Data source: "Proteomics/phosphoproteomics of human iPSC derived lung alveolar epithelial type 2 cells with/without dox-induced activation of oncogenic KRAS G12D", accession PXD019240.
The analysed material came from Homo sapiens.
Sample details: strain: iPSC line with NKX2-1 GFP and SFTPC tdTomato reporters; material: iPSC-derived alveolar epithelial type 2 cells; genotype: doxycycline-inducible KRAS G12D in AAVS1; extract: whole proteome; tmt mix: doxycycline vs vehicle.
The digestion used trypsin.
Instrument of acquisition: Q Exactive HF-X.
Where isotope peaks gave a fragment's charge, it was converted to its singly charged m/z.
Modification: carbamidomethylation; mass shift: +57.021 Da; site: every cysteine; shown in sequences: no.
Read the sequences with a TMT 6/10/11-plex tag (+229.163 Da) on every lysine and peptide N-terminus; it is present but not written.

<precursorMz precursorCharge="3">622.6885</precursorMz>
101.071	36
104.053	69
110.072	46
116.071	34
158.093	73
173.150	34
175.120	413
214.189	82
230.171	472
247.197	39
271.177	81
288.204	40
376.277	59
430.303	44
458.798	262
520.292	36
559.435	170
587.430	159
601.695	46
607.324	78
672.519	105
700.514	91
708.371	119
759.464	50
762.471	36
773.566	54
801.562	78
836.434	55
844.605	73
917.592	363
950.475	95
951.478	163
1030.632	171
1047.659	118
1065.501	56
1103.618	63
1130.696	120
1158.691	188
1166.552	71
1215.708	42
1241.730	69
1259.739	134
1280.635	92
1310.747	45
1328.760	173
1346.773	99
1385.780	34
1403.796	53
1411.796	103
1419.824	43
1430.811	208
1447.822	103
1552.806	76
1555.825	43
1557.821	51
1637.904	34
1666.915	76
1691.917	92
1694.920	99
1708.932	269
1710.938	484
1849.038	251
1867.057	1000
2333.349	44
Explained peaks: 175.12 [y1]; 288.20 [y2]; 520.29 [y4]; 607.32 [y5]; 708.37 [y6]; 836.43 [y7]; 950.48 [y8]; 1065.50 [y9]; 1166.55 [y10]; 587.43 [b1]; 700.51 [b2]; 801.56 [b3]; 458.80 [b4++]; 1030.63 [b5]; 1158.69 [b6]; 1259.74 [b7]; 1346.77 [b8]; 1447.82 [b9]; 158.09 [y1-NH3]; 271.18 [y2-NH3]; 1241.73 [b7-H2O]; 1328.76 [b8-H2O]; 559.44 [a1]; 672.52 [a2]; 773.57 [a3]; 1130.70 [a6]; 1419.82 [a9]; 101.07 [immonium Q]; 104.05 [immonium M]; 230.17 [intact tag]
Top candidate: KLTDNQTSTMIR
How sure: 99%
PTMs: only the fixed ones | Intensity explained: 46% | Bond coverage: 11 of 11 | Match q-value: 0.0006